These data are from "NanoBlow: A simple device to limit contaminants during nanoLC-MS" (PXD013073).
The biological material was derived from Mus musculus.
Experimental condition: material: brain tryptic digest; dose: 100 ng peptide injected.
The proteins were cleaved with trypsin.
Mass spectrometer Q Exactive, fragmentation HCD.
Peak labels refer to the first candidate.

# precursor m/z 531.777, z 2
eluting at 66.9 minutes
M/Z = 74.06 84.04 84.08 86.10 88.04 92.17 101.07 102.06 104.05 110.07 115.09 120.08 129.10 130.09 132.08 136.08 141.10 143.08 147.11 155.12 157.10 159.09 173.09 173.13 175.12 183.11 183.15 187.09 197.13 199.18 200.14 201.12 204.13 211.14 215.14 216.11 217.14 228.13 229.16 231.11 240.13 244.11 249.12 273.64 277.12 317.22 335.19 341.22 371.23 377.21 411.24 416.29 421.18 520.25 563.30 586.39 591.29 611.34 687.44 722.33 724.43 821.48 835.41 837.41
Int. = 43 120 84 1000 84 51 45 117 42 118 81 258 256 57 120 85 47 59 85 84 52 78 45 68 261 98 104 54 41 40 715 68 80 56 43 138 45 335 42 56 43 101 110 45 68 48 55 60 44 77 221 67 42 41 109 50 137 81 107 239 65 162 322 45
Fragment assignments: 175.12 y1, 421.18 y3, 520.25 y4, 591.29 y5, 722.33 y6, 835.41 y7, 228.13 b2, 341.22 b3, 200.14 a2, 86.10 immonium L/I, 88.04 immonium D, 104.05 immonium M
Sequence: NIIMAVMDR
Reliability: 0.99
Modifications: none
Chemical formula: C44H79N13O13S2
Share of listed intensity explained: 43%
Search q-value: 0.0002
Residues the ladder does not order: N1-I2, M7-D8